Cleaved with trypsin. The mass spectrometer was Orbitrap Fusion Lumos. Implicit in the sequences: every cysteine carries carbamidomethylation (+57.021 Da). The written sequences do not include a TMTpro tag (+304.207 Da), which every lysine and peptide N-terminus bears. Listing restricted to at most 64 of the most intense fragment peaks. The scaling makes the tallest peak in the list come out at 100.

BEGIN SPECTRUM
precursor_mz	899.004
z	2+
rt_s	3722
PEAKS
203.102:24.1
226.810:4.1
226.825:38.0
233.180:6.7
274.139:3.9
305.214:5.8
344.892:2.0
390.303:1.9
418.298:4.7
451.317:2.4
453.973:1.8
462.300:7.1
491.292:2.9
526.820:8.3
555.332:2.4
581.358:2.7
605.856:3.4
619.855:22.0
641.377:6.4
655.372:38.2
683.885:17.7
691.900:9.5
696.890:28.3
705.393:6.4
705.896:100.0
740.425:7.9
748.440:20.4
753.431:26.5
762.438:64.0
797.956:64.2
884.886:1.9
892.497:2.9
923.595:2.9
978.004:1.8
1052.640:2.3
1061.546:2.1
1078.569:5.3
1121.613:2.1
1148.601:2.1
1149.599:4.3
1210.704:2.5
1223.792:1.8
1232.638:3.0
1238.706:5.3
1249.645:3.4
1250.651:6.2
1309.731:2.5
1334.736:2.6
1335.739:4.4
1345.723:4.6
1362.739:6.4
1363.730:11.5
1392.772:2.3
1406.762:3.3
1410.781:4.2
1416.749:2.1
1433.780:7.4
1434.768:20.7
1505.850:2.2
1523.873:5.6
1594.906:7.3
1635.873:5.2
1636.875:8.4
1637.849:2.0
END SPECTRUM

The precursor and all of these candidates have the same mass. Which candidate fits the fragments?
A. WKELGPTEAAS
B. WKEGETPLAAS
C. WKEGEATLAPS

Candidate C.

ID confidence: confident
Peak labels:
y2 203.10
y3 274.14
b1 491.29
b2 923.60
b3 1052.64
b5 1238.71
b5++ 619.86
b6 1309.73
b6++ 655.37
b7 1410.78
b7++ 705.90
b8 1523.87
b8++ 762.44
b9 1594.91
b9++ 797.96
b7-H2O 1392.77
b7-H2O++ 696.89
b8-H2O 1505.85
b8-H2O++ 753.43
a5 1210.70
cleaved tag 305.21